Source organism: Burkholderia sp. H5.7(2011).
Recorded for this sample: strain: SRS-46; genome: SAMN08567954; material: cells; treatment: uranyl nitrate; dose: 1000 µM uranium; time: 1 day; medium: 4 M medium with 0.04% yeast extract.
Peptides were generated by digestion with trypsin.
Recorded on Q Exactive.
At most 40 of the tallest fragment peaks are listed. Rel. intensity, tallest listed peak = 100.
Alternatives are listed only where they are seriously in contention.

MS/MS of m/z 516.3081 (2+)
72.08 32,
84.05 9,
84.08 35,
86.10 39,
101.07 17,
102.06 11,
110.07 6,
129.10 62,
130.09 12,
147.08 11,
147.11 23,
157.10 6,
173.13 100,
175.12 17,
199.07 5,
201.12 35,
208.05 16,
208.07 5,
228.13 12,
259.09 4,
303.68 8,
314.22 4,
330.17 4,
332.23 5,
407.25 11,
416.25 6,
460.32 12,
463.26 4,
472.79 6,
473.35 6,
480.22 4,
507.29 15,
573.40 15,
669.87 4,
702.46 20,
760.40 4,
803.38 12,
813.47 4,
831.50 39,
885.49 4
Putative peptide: unknown